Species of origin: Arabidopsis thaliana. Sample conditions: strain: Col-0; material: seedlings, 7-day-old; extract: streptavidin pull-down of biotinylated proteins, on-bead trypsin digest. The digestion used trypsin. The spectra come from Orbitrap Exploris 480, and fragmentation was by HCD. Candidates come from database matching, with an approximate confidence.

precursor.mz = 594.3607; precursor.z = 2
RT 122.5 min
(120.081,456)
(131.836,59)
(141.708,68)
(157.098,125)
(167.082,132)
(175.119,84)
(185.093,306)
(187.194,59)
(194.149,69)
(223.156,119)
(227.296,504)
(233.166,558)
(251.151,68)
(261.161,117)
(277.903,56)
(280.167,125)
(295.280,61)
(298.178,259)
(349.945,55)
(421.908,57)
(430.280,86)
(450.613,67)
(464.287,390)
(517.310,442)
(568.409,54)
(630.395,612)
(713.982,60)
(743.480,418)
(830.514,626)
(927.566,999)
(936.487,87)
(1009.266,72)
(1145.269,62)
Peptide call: FLPSIISAALR
Reliability: 99%
Elemental formula: C56H94N14O14; Theoretical neutral mass: 1186.7074 Da; Error: -0.5 ppm; Matched intensity: 78%; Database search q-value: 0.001; Observed mass: 1186.707 Da; Cleavage: one end was not made by the enzyme; Order taken from the database: F1-L2, A8-L10
Assigned peaks: Imm-F = 120.081 | int(PS-CO) = 157.098 | int(PS-H2O) = 167.082 | y1+ = 175.119 | int(PS) = 185.093 | a2+ = 233.166 | b2+ = 261.161 | int(LPS-H2O) = 280.167 | int(LPS) = 298.178 | y4+ = 430.280 | y9++ = 464.287 | y5+ = 517.310 | y6+ = 630.395 | y7+ = 743.480 | y8+ = 830.514 | y9+ = 927.566